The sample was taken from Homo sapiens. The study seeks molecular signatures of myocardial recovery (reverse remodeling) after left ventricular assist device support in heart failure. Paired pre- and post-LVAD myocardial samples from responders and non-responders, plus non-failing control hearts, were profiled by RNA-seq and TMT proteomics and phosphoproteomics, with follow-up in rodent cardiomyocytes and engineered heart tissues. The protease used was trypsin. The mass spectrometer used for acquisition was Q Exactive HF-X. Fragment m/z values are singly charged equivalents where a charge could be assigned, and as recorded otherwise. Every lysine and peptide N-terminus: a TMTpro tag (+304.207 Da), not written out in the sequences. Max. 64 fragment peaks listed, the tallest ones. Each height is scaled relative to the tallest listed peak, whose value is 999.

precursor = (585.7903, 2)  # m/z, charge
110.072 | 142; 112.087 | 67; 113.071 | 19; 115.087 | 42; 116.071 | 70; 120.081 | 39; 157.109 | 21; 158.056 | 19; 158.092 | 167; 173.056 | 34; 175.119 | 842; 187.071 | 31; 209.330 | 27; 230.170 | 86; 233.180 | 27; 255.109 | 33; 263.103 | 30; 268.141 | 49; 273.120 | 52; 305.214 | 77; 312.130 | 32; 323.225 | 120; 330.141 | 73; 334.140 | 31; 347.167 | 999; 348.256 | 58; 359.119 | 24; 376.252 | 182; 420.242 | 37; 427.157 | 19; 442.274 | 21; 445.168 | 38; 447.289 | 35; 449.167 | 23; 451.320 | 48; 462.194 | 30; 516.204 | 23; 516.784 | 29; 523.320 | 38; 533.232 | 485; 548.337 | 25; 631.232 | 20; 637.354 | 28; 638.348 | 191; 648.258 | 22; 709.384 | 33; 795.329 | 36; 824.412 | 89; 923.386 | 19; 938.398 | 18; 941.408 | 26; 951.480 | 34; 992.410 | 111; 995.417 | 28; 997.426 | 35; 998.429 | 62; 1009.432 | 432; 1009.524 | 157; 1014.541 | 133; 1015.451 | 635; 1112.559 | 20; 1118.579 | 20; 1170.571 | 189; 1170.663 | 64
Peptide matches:
#1 AFDADGDR (prob. 99%)
Formula: C43[13C]7H76N12[15N]2O18
Calculated mass: 1169.5638 Da
Share of listed intensity explained: 59%
Cleavages seen: 6 of 7
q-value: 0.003
Source protein: Phosphoglucomutase-like protein 5 (PGM5, Q15124)
Location: 291-298
Protein's organism: Homo sapiens
Observed mass: 1169.566 Da
Peptide ends: one end was not made by the enzyme
Order not shown by the fragments: G6-D7
Assignments: 347.167 y3, 175.119 y1, 533.232 y5, 638.348 b3, 1170.571 precursor, 376.252 b1, 158.092 y1-NH3, 824.412 b5, 305.214 whole tag, 330.141 y3-NH3, 112.087 immonium R-NH3, 348.256 a1, 273.120 y2-NH3, 120.081 immonium F, 445.168 y4-NH3, 523.320 b2, 795.329 y7, 173.056 DG internal, 709.384 b4, 187.071 DA internal, 334.140 FDA internal, 263.103 FD internal, 462.194 y4, 359.119 DADG internal, 516.204 y5-NH3, 449.167 FDAD internal, 648.258 y6, 157.109 y1-H2O, 631.232 y6-NH3